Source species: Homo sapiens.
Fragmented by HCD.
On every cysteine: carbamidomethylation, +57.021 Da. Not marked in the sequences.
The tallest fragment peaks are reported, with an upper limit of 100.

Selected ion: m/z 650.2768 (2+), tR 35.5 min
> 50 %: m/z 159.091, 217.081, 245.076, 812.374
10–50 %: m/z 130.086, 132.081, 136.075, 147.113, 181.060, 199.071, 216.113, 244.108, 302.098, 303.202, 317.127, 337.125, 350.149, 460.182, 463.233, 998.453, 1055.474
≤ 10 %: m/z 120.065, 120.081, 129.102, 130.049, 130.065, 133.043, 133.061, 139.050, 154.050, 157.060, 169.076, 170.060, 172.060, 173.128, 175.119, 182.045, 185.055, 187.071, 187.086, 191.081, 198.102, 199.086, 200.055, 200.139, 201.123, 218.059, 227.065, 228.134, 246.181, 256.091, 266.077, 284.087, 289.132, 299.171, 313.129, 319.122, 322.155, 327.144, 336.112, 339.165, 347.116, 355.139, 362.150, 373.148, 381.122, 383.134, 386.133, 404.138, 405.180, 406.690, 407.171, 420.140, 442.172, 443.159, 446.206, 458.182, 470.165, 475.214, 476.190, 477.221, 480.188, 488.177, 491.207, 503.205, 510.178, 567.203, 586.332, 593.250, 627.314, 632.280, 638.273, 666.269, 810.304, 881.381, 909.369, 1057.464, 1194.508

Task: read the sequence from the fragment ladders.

The precursor ion at m/z 650.2768 carries charge 2+, so its neutral mass is 1298.539 Da.

y series, read from the C-terminus, beginning at water plus a proton (19.018):
y1 147.113: +128.095 = K
y2 246.181: +99.068 = V
y3 303.202: +57.021 = G
y4 463.233: +160.031 = C(+57.02)
y6 812.374: +349.141 = tentatively W + Y, order unknown
y7 998.453: +186.079 = W
y8 1055.474: +57.021 = G
How far from the last y ion to MH+? 244.07 = tentatively D + E, or M(+15.99) + P, order unknown

b ladder (N-terminus first), start = proton (1.007):
b2 245.076: +244.069 = tentatively D + E, or M(+15.99) + P, order unknown
b3 302.098: +57.022 = G
b4 488.177: +186.079 = W

Partial sequence: [gap 244.069]GW[gap 349.141]CGVK.

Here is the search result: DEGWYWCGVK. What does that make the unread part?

244.069 = DE (calculated 244.070)
349.141 = YW (calculated 349.143)
Whole peptide: calculated 1298.539 Da, measured 1298.539.

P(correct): 99%
Fragment ions: y1 +K at 147.113, y2 +V at 246.181, y3 +G at 303.202, y4 +C at 463.233, y6 +YW at 812.374, y6^2+ at 406.690, y7 +W at 998.453, y8 +G at 1055.474, b2 +DE at 245.076, b3 +G at 302.098, b4 +W at 488.177, y1-H2O at 129.102, y1-NH3 at 130.086, y4-NH3 at 446.206, y5-NH3 at 632.280, b2-H2O at 227.065, b3-H2O at 284.087, b4-H2O at 470.165, a2 at 217.081, a4 at 460.182, internal EG at 187.071, internal GW-CO at 216.113, internal CG at 218.059, internal GW at 244.108, internal CGV at 317.127, internal WC-CO at 319.122, internal WY-CO at 322.155, internal WC at 347.116, internal WY at 350.149, internal EGW-H2O at 355.139, internal EGW at 373.148, internal WCG at 404.138, internal GWY at 407.171, internal WCGV at 503.205, internal YWC at 510.178, internal YWCG at 567.203, internal GWYW at 593.250, imm C(cam) at 133.043, imm Y at 136.075, imm W at 159.091